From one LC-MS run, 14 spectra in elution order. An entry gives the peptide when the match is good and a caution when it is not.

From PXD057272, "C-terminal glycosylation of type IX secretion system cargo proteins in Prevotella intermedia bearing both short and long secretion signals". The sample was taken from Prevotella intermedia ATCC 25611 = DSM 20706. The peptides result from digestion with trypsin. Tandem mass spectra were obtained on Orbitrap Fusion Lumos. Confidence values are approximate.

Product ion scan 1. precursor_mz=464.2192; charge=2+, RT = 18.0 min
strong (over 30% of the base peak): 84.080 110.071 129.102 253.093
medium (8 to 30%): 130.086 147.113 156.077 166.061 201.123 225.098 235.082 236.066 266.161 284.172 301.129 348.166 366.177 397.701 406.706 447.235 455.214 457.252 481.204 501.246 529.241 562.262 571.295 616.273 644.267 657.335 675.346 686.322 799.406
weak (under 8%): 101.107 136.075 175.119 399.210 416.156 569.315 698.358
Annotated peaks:
y1 +K: 147.11
y2 +H: 284.17
y3 +Y: 447.24
y4 +D: 562.26
y5 +L: 675.35
y6++ +H: 406.71
b2 +DH: 253.09
b3 +L: 366.18
b4 +D: 481.20
b5 +Y: 644.27
y1-H2O: 129.10
y1-NH3: 130.09
y2-H2O: 266.16
y5-H2O: 657.34
y6-H2O++: 397.70
b2-H2O: 235.08
b3-H2O: 348.17
a2: 225.10
a5: 616.27
p-H2O++: 455.21
YH internal: 301.13
DYH internal: 416.16
HLDY internal: 529.24
imm K-NH3: 84.08
imm K: 101.11
imm H: 110.07
imm Y: 136.08
Proposed peptide: DHLDYHK
Chance of being right: 99%
Mass error: -0.8 ppm
Matched intensity: 80%
Residues the ladder does not order: none
Apparently also in the isolation window: KLDNPANR (2+, m/z 464.25): y1 175.12, y4 457.25, y5 571.30, y6 686.32, y7 799.41

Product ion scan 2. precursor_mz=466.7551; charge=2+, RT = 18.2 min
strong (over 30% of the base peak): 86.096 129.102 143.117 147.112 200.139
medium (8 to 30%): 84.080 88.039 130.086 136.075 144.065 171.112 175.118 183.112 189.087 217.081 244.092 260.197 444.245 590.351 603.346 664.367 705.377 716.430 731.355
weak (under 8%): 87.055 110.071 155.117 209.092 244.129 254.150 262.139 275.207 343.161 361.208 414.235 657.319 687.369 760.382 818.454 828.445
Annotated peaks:
y1 +K: 147.11
y2 +D: 262.14
y3 +V: 361.21
y5 +TK: 590.35
y6 +D: 705.38
y7 +L: 818.45
b3 +NLD: 343.16
y1-H2O: 129.10
y1-NH3: 130.09
y2-H2O: 244.13
y6-H2O: 687.37
a1: 87.06
a2: 200.14
DTKV internal: 444.25
imm K-NH3: 84.08
imm L/I: 86.10
imm D: 88.04
Proposed peptide: NLDTKVDK
Chance of being right: 99%
Mass error: -1.9 ppm
Matched intensity: 53%
Residues the ladder does not order: T4-K5

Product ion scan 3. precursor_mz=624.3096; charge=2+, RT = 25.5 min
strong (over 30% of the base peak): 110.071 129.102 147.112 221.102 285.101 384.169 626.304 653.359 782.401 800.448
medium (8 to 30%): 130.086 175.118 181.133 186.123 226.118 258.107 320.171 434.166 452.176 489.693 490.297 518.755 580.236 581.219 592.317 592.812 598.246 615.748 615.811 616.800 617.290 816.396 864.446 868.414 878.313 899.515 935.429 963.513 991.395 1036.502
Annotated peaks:
y1 +K: 147.11
y7: 864.45
y8 +V: 963.51
b2 +M(ox)H: 285.10
b3 +V: 384.17
y1-H2O: 129.10
y1-NH3: 130.09
y7-CH4SO: 800.45
y8-CH4SO: 899.52
b2-CH4SO: 221.10
b3-CH4SO: 320.17
imm H: 110.07
Proposed peptide: M(ox)HVSIEQLM(ox)K
Chance of being right: 90%
Mass error: -0.3 ppm
Matched intensity: 35%
Residues the ladder does not order: M1-H2, S4-M9

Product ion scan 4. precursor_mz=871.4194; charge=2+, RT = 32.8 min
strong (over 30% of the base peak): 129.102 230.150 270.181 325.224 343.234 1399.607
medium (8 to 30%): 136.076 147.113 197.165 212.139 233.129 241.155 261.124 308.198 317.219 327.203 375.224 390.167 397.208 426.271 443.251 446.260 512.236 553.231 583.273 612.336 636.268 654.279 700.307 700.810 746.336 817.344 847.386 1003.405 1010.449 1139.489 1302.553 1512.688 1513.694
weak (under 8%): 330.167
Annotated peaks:
y1 +K: 147.11
y3 +SY: 397.21
y4 +D: 512.24
y5 +A: 583.27
y6 +Y: 746.34
y7 +T: 847.39
y8 +Y: 1010.45
y9 +E: 1139.49
y10 +Y: 1302.55
y11 +P: 1399.61
y11++: 700.31
y12 +L: 1512.69
b2 +TK: 230.15
b3 +L: 343.23
y1-H2O: 129.10
b2-H2O: 212.14
b3-H2O: 325.22
PY-CO internal: 233.13
PY internal: 261.12
PYE internal: 390.17
PYEY internal: 553.23
PYEYT internal: 654.28
PYEYTY internal: 817.34
imm Y: 136.08
y11++ M+1: 700.81
y12 M+1: 1513.69
Proposed peptide: TKLPYEYTYADSYK
Chance of being right: 99%
Mass error: -0.2 ppm
Matched intensity: 78%
Residues the ladder does not order: T1-K2, S12-Y13

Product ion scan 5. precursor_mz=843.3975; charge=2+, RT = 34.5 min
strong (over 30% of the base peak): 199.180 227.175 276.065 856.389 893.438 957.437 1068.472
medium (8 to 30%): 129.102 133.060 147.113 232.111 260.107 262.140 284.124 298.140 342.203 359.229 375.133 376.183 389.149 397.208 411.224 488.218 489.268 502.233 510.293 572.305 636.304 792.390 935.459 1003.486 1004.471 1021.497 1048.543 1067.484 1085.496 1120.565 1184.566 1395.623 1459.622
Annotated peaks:
y1 +K: 147.11
y2 +D: 262.14
y3 +N: 376.18
y4 +L: 489.27
y5 +M(ox): 636.30
y7 +GY: 856.39
y8 +T: 957.44
y9 +Q: 1085.50
y10 +V: 1184.57
y12 +DC(cam): 1459.62
b2 +II: 227.18
b3 +D: 342.20
b4 +C(cam): 502.23
y1-H2O: 129.10
y5-CH4SO: 572.31
y7-CH4SO: 792.39
y8-CH4SO: 893.44
y9-CH4SO: 1021.50
y9-H2O: 1067.48
y9-NH3: 1068.47
y10-CH4SO: 1120.57
y12-CH4SO: 1395.62
a2: 199.18
C(cam)V-CO internal: 232.11
C(cam)V internal: 260.11
DC(cam) internal: 276.07
DC(cam)V internal: 375.13
IDC(cam) internal: 389.15
IDC(cam)V internal: 488.22
Proposed peptide: IIDC(cam)VQTGYM(ox)LNDK
Chance of being right: 99%
Mass error: +0.2 ppm
Matched intensity: 81%
Residues the ladder does not order: G8-Y9

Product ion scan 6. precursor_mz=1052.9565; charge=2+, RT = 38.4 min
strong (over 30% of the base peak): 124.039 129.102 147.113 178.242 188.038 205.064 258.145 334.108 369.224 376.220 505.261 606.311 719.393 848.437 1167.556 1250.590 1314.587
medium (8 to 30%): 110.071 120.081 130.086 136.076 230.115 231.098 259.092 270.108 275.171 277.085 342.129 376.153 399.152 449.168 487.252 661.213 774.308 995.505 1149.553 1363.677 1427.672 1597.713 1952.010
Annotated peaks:
y1 +K: 147.11
y2 +Q: 275.17
y3 +T: 376.22
y4 +E: 505.26
y5 +T: 606.31
y6 +I: 719.39
y7 +E: 848.44
y8 +F: 995.51
y10 +DG: 1167.56
y11 +M(ox): 1314.59
y12 +L: 1427.67
b2 +GM(ox): 205.06
b3 +E: 334.11
y1-H2O: 129.10
y1-NH3: 130.09
y2-NH3: 258.15
y4-H2O: 487.25
y10-H2O: 1149.55
y11-CH4SO: 1250.59
y12-CH4SO: 1363.68
b3-CH4SO: 270.11
b4-CH4SO: 399.15
b6-NH3: 661.21
TQ internal: 230.12
ET internal: 231.10
EE internal: 259.09
M(ox)E internal: 277.09
LM(ox)D internal: 376.15
DGFE internal: 449.17
imm F: 120.08
Proposed peptide: GM(ox)EETNLM(ox)DGFEITETQK
Chance of being right: 50%
Close rivals: GM(ox)EETNLM(ox)DGFELTETQK, 50%

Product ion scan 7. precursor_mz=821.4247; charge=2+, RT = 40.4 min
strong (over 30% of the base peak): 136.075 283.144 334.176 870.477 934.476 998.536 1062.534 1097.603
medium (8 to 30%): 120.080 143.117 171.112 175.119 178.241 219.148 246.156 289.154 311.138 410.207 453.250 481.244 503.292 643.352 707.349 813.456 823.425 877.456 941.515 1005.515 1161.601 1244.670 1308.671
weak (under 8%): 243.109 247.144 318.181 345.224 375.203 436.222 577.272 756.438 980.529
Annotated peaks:
y1 +R: 175.12
y2 +A: 246.16
y3 +V: 345.22
y5 +SA: 503.29
y7 +GM(ox): 707.35
y9 +GI: 877.46
y10 +G: 934.48
y11 +A: 1005.52
y12 +G: 1062.53
y13 +V: 1161.60
y14 +F: 1308.67
b2 +AV: 171.11
b3 +Y: 334.18
b4 +F: 481.24
y7-CH4SO: 643.35
y8-CH4SO: 756.44
y9-CH4SO: 813.46
y10-CH4SO: 870.48
y11-CH4SO: 941.52
y12-CH4SO: 998.54
y13-CH4SO: 1097.60
y14-CH4SO: 1244.67
a2: 143.12
a4: 453.25
FV-CO internal: 219.15
GAGG internal: 243.11
FV internal: 247.14
YF-CO internal: 283.14
YF internal: 311.14
FVGA internal: 375.20
VYF internal: 410.21
imm F: 120.08
imm Y: 136.08
Proposed peptide: AVYFVGAGGIGM(ox)SAVAR
Chance of being right: 99%
Mass error: +0.2 ppm
Matched intensity: 93%
Residues the ladder does not order: A1-V2, G9-I10, G11-M12, S13-A14

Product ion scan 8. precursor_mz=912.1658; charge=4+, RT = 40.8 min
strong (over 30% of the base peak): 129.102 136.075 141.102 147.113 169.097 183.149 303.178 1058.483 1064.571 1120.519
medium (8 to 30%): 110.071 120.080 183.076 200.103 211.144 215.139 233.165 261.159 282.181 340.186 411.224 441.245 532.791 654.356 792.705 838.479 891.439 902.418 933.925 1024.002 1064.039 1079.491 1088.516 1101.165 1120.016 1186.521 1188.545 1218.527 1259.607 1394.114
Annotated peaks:
y3 +GAR: 303.18
b2 +AP: 169.10
b3 +L: 282.18
b4 +E: 411.22
a2: 141.10
PLE internal: 340.19
imm F: 120.08
imm Y: 136.08
Proposed peptide: APLEGDVITDAKDQFDQYGRPEVSM(ox)TM(ox)NSDGAR
Chance of being right: 60%
Close rivals: another sequence or form, 40%

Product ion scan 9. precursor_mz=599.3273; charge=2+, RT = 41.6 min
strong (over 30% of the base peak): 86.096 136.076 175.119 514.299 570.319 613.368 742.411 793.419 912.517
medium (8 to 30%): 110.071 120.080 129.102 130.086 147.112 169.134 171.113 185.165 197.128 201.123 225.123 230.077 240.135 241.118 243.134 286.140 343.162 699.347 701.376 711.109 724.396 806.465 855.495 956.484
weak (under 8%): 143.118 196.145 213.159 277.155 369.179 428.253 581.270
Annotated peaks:
y1 +R: 175.12
y4 +PIE: 514.30
y5 +V: 613.37
y6 +E: 742.41
y7 +I: 855.50
y7++: 428.25
y8 +G: 912.52
b3 +GDL: 286.14
b4 +G: 343.16
y6-H2O: 724.40
LG-CO internal: 143.12
VP-CO internal: 169.13
LG internal: 171.11
VP internal: 197.13
IE-H2O internal: 225.12
IE internal: 243.13
imm L/I: 86.10
Proposed peptide: GDLGIEVPIER
Chance of being right: 99%
Mass error: -0.0 ppm
Matched intensity: 56%
Residues the ladder does not order: G1-L3, P8-E10

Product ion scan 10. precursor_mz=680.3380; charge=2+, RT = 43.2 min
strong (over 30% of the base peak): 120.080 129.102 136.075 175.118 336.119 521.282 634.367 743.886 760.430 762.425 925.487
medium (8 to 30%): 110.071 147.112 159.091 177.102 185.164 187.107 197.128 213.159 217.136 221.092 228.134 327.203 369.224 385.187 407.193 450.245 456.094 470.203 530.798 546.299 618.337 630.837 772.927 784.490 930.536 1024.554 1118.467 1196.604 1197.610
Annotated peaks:
y1 +R: 175.12
y4 +GAF: 450.25
y5 +A: 521.28
y6 +I: 634.37
y7 +Q: 762.43
y8 +Y: 925.49
y9 +V: 1024.55
y11 +GD: 1196.60
b2 +YG: 221.09
b3 +D: 336.12
imm F: 120.08
imm Y: 136.08
y11 M+1: 1197.61
Proposed peptide: YGDVYQIAGAFR
Chance of being right: 99%
Mass error: -0.3 ppm
Matched intensity: 53%
Residues the ladder does not order: G9-F11

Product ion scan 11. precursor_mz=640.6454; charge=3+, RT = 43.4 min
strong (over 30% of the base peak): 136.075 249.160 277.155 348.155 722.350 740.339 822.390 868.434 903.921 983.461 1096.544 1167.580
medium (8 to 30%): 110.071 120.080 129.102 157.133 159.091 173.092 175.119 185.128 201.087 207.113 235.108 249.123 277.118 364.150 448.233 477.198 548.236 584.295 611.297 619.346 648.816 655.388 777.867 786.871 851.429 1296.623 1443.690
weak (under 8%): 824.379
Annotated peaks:
y1 +R: 175.12
y4 +AAM: 448.23
y5 +Y: 611.30
y6 +E: 740.34
y7 +K: 868.43
y8 +D: 983.46
y9 +L: 1096.54
y10 +A: 1167.58
y10++: 584.30
y11 +E: 1296.62
y11++: 648.82
y12 +F: 1443.69
y12++: 722.35
y13++ +E: 786.87
y14++ +A: 822.39
y15++ +Y: 903.92
b2 +IY: 277.16
b7: 824.38
y13-H2O++: 777.87
a2: 249.16
AL-CO internal: 157.13
AE-CO internal: 173.09
AL internal: 185.13
AE internal: 201.09
YA-CO internal: 207.11
YA internal: 235.11
EF-CO internal: 249.12
EF internal: 277.12
AEF internal: 348.16
YAE internal: 364.15
AEFE internal: 477.20
imm F: 120.08
imm Y: 136.08
Proposed peptide: IYAEFEALDKEYAAMR
Chance of being right: 99%
Mass error: +0.5 ppm
Matched intensity: 90%
Residues the ladder does not order: A13-M15

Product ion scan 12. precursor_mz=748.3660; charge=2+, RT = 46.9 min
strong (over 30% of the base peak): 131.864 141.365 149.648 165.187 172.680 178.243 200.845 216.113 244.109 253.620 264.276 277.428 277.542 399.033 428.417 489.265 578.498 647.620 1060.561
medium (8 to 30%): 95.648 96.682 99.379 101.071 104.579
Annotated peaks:
y5: 489.27
b2 +GW: 244.11
y10-CH4SO: 1060.56
a2: 216.11
imm Q: 101.07
Proposed peptide: GWQDFM(ox)LIGGEVK
Chance of being right: 60%
Close rivals: another sequence or form, 40%

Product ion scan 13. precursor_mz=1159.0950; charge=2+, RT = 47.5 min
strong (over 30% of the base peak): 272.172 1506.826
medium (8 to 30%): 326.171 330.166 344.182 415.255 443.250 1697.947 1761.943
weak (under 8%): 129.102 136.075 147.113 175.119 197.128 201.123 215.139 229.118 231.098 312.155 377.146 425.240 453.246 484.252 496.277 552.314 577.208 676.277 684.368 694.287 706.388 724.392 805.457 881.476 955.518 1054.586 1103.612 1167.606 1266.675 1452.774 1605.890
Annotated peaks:
y1 +R: 175.12
y2 +P: 272.17
y4 +PD: 484.25
y6 +TV: 684.37
y9 +ATV: 955.52
y10 +V: 1054.59
y14: 1506.83
y15 +V: 1605.89
b7-H2O: 694.29
VP internal: 197.13
TV internal: 201.12
VPD internal: 312.16
PLNQ internal: 453.25
PLNQV internal: 552.31
imm Y: 136.08
Proposed peptide: VSSYGSMVPLNQVATVTVPDPR
Chance of being right: 90%
Mass error: -1.3 ppm
Matched intensity: 53%
Residues the ladder does not order: V1-M7, P9-Q12, A14-V16, T17-V18, P19-D20
Apparently also in the isolation window: ITEVIPVDLAVEQM(ox)KEFIVK (2+, m/z 1159.14): y1 147.11, b2 215.14, b3 344.18, b4 443.25, y9 1167.61, y10 1266.68, y15 1761.94

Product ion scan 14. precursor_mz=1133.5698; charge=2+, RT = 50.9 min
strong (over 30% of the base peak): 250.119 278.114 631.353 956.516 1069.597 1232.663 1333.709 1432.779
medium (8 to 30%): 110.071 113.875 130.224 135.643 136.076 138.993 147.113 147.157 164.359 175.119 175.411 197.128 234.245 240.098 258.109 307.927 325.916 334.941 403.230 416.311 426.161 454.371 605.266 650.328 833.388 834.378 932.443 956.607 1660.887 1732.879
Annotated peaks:
y1 +R: 175.12
y6: 631.35
y9 +PID: 956.52
y10 +L: 1069.60
y11 +Y: 1232.66
y12 +T: 1333.71
y13 +V: 1432.78
y15 +DI: 1660.89
b2 +NY: 278.11
a2: 250.12
EQ-H2O internal: 240.10
EQ internal: 258.11
imm Y: 136.08
Proposed peptide: NYEQADIVTYLPIDTVANAR
Chance of being right: 90%
Mass error: -1.2 ppm
Matched intensity: 62%
Residues the ladder does not order: N1-Y2, E3-A5, D6-I7, P12-D14, T15-A19